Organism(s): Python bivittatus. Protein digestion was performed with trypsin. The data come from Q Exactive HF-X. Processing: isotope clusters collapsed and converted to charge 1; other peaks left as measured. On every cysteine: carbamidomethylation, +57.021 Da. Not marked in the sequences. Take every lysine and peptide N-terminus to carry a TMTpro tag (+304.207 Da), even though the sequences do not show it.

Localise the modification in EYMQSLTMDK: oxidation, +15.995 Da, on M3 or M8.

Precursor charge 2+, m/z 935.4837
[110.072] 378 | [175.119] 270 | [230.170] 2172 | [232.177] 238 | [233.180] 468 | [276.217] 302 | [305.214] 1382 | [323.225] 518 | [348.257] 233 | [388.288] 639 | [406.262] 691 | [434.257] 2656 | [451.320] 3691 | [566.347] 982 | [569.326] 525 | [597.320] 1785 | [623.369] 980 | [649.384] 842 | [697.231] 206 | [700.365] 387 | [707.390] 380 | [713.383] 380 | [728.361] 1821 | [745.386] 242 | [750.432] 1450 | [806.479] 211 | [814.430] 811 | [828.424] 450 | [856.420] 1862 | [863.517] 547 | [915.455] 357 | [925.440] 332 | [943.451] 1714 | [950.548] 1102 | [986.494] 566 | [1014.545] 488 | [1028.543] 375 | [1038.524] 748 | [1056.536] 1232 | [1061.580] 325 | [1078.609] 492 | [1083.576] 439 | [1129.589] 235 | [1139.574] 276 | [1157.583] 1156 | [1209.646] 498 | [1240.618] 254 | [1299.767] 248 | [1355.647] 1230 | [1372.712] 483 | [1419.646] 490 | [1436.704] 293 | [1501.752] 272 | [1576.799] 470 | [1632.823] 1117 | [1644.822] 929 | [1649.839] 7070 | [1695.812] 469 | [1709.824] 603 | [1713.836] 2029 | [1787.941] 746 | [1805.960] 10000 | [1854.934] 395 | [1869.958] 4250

ion(s): b3 at 728.361, b4 at 856.420 and b5 at 943.451 | fits: M8 | does not fit: M3. Localized to M8: EYMQSLTM(+15.99)DK.

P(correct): 0.99
Assignments:
mz,ion
451.320,y1 +K
566.347,y2 +D
713.383,y3 +M(+15.99)
814.430,y4 +T
1014.545,y6 +SL
1436.704,y9 +YMQ
434.257,b1 +E
597.320,b2 +Y
728.361,b3 +M
856.420,b4 +Q
943.451,b5 +S
1056.536,b6 +L
1157.583,b7 +T
1419.646,b9 +M(+15.99)D
649.384,y3-CH4SO
750.432,y4-CH4SO
863.517,y5-CH4SO
950.548,y6-CH4SO
1078.609,y7-CH4SO
1209.646,y8-CH4SO
1372.712,y9-CH4SO
925.440,b5-H2O
1038.524,b6-H2O
1139.574,b7-H2O
1240.618,b8-CH4SO
1355.647,b9-CH4SO
406.262,a1
569.326,a2
700.365,a3
828.424,a4
915.455,a5
1028.543,a6
1129.589,a7
1869.958,precursor
305.214,intact tag